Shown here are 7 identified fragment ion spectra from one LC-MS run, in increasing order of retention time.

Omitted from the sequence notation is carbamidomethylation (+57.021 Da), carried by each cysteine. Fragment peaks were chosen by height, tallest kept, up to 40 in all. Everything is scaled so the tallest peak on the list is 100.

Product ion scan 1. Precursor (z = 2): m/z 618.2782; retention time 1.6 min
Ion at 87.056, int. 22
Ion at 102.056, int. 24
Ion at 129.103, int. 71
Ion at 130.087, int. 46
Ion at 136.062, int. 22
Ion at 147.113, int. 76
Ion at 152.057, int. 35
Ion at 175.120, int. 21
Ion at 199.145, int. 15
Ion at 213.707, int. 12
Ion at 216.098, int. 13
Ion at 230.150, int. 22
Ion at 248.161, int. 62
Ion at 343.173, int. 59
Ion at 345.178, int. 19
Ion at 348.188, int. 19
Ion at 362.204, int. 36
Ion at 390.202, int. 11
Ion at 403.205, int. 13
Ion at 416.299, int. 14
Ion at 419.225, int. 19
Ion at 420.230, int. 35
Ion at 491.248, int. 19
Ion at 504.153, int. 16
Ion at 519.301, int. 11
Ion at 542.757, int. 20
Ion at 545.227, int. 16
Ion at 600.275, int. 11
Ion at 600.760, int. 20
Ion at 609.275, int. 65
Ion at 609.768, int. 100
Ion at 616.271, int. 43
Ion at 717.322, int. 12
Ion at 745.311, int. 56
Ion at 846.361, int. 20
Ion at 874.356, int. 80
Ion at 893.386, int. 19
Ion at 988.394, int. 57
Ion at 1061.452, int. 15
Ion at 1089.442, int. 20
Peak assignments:
mz,ion
87.056,Imm-N
102.056,Imm-E
129.103,y1-H2O+
130.087,y1-NH3+
147.113,y1+
216.098,NT internal
230.150,y2-H2O+
248.161,y2+
343.173,b3+
345.178,y3-NH3+
362.204,y3+
491.248,y4+
545.227,b10++
609.275,parent-H2O++
609.768,parent-NH3++
616.271,b6+
717.322,a7+
745.311,b7+
846.361,a8+
874.356,b8+
893.386,y8+
988.394,b9+
1061.452,a10+
1089.442,b10+
Candidates, best first: {"RADSGEEENTK": "very strong, 99%"}
Mods: none; Species: Homo sapiens

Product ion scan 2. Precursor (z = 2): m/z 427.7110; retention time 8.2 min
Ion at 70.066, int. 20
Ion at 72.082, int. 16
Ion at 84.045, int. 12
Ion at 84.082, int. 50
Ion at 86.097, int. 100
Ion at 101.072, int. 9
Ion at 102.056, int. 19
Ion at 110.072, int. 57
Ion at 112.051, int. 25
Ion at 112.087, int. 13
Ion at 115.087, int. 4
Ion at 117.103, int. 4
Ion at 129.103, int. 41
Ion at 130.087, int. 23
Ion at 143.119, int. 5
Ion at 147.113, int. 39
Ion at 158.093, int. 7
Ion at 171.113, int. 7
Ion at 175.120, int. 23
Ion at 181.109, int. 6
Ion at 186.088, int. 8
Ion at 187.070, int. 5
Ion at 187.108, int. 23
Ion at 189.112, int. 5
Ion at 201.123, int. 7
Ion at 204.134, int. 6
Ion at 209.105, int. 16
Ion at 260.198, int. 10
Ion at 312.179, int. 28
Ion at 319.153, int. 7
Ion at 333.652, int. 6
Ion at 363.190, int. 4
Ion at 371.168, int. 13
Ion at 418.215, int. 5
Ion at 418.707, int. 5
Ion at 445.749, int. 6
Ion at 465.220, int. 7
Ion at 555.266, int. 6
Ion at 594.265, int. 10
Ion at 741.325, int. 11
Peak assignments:
mz,ion
84.045,Imm-E-H2O
86.097,Imm-L/I
101.072,Imm-Q
102.056,Imm-E
110.072,Imm-H
112.087,Imm-R-NH3
143.119,a2+
158.093,y1-NH3+
171.113,b2+
175.120,y1+
187.070,GE internal
312.179,y2+
333.652,y5-H2O++
371.168,y6++
418.707,parent-H2O++
555.266,y4+
741.325,y6+
Candidates, best first: {"IGEQDHR": "very strong, 98%"}
Mods: none; Species: Homo sapiens

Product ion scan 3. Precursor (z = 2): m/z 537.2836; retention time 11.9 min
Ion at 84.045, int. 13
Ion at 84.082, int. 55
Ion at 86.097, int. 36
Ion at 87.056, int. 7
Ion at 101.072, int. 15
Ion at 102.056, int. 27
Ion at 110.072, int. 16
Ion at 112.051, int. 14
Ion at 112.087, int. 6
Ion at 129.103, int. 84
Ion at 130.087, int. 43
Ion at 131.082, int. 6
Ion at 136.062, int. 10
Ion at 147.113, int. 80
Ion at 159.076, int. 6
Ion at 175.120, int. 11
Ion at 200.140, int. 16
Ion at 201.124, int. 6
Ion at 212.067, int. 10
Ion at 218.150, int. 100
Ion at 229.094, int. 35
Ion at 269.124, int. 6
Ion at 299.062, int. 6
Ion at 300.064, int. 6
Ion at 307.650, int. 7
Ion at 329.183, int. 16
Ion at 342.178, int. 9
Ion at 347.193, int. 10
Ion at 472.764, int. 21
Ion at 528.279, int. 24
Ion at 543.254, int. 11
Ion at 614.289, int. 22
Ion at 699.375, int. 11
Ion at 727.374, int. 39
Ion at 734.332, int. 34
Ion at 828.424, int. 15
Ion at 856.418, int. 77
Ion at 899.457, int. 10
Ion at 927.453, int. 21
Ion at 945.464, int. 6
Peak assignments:
mz,ion
84.045,Imm-E-H2O
84.082,Imm-K-NH3
86.097,Imm-L/I
101.072,Imm-Q
102.056,a1+
112.087,Imm-R-NH3
129.103,y1-H2O+
130.087,y1-NH3+
147.113,y1+
200.140,y2-H2O+
201.124,y2-NH3+
218.150,y2+
269.124,b2-NH3+
307.650,b5++
329.183,y3-H2O+
347.193,y3+
472.764,y8++
528.279,parent-H2O++
543.254,b4+
614.289,b5+
699.375,a6+
727.374,b6+
828.424,a7+
856.418,b7+
899.457,a8+
927.453,b8+
Candidates, best first: {"ERQEALEAK": "very strong, 99%"}
Mods: none; Species: Homo sapiens

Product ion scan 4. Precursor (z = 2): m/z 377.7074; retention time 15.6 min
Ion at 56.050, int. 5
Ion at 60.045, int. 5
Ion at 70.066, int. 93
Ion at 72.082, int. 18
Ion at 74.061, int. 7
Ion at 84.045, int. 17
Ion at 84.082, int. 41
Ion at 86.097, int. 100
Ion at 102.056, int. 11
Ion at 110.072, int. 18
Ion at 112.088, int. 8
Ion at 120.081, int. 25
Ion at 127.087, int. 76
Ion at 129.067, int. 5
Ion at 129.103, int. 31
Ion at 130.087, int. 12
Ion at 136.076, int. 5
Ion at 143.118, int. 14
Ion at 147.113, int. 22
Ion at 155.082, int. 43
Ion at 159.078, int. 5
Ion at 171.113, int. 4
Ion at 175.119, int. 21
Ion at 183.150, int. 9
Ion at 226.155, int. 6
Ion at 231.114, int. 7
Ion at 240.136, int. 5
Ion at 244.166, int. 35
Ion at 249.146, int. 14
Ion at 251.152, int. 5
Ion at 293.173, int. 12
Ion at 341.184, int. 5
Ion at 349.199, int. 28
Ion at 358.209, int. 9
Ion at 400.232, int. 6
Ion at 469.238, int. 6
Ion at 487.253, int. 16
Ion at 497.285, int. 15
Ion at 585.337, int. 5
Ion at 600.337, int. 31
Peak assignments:
mz,ion
70.066,Imm-P
84.045,Imm-E-H2O
84.082,Imm-K-NH3
86.097,Imm-L/I
102.056,Imm-E
127.087,a2+
129.103,y1-H2O+
130.087,y1-NH3+
147.113,y1+
155.082,b2+
226.155,y2-H2O+
244.166,y2+
341.184,y3-NH3+
349.199,y6++
358.209,y3+
469.238,y4-H2O+
487.253,y4+
600.337,y5+
Candidates, best first: {"GPLENPK": "very strong, 99%"}
Mods: none; Species: Homo sapiens

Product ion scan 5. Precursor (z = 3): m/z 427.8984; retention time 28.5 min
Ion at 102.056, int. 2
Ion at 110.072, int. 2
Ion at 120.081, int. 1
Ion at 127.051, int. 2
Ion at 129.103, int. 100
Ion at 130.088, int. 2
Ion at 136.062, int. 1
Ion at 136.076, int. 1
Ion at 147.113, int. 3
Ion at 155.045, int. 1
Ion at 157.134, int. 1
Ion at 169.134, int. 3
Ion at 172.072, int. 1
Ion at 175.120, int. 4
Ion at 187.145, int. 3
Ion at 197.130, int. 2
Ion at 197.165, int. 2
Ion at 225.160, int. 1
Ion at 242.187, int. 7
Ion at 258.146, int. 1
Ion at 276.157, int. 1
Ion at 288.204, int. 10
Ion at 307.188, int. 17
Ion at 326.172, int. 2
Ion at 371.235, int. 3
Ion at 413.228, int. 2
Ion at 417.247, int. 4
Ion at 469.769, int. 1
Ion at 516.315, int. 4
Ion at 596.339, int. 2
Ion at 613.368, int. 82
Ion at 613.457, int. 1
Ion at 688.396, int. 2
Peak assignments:
mz,ion
102.056,Imm-E
110.072,Imm-H
129.103,y1-H2O+
130.088,y1-NH3+
147.113,y1+
155.045,b2-NH3+
172.072,b2+
258.146,y2-H2O+
276.157,y2+
413.228,y7++
469.769,y8++
688.396,y6+
Candidates, best first: {"GNTALHEAVIEK": "strong, 90%"}
Mods: none; Species: Homo sapiens

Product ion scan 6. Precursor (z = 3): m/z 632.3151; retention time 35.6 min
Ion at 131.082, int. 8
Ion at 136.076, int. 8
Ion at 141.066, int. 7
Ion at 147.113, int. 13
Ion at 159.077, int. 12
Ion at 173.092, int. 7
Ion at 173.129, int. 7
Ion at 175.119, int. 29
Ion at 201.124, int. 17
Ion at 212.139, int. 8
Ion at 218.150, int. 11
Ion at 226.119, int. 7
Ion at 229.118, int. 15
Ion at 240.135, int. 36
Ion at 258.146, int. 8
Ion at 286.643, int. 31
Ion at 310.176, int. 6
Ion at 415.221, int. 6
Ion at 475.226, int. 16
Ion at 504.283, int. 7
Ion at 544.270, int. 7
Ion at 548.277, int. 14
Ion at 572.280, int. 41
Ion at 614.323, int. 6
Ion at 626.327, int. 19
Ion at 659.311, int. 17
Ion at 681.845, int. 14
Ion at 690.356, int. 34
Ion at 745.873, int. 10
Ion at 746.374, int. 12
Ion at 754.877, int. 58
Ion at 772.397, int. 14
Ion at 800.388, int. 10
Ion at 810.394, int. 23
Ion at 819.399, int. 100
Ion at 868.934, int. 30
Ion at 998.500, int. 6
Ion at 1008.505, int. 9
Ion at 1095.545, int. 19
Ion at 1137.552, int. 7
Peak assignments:
mz,ion
131.082,a2+
141.066,b2-H2O+
159.077,b2+
173.129,TV-CO internal
175.119,y1+
201.124,TV internal
226.119,PGA internal
229.118,VE internal
240.135,b3-H2O+
258.146,b3+
286.643,y6++
475.226,y5+
548.277,y11++
572.280,y6+
626.327,y12++
659.311,y7+
681.845,y13-NH3++
690.356,y13++
745.873,y14-H2O++
746.374,y14-H2O++ 13C
754.877,y14++
772.397,y8+
800.388,b7+
810.394,y15-H2O++
819.399,y15++
868.934,y16++
998.500,y10+
1095.545,y11+
Candidates, best first: {"GTVEEQRPPELSPGAGDR": "very strong, 99%"}
Mods: none; Species: Homo sapiens

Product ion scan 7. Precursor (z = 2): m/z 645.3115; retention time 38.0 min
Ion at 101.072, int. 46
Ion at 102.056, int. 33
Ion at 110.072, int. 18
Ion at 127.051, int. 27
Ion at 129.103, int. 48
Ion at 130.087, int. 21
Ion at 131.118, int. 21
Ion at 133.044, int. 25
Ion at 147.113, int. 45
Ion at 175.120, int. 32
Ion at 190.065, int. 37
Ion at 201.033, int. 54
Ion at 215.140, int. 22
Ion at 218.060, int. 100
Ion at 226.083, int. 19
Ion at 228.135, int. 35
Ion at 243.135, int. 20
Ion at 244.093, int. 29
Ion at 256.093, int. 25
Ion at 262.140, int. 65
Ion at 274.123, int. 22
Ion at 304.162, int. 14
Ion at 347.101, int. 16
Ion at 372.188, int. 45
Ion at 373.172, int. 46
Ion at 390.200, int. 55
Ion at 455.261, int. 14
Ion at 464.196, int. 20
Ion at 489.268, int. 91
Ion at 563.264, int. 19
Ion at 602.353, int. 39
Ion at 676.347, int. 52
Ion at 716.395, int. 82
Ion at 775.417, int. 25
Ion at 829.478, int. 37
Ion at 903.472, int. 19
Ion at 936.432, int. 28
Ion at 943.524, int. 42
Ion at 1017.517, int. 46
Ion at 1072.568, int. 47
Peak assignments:
mz,ion
101.072,Imm-Q
102.056,Imm-E
129.103,y1-H2O+
130.087,y1-NH3+
133.044,Imm-C(cam)
147.113,y1+
190.065,a2+
218.060,b2+
226.083,EN-H2O internal
228.135,NL internal
244.093,EN internal
262.140,y2+
347.101,b3+
372.188,y3-H2O+
373.172,y3-NH3+
390.200,y3+
455.261,NLNI internal
489.268,y4+
602.353,y5+
716.395,y6+
829.478,y7+
943.524,y8+
1072.568,y9+
Candidates, best first: {"GCENLNIVQDK": "very strong, 99%"}
Mods: only the fixed ones; Species: Homo sapiens

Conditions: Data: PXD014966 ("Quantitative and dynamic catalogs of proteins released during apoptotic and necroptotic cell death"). The sample analysed here came from Homo sapiens. The study maps proteins released by human myeloid cells undergoing TNF-induced apoptosis or necroptosis using label-free proteomics in time-course experiments. These runs are total proteomes of cells treated with vehicle, a caspase inhibitor, or TNF plus a SMAC mimetic for 1 to 7 hours. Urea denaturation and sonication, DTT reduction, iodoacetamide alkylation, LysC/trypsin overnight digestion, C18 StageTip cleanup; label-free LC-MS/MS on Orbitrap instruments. The sample: treatment: vehicle (DMSO); time: 7 h; method: label-free. The protease used was trypsin. Tandem mass spectra were obtained by HCD.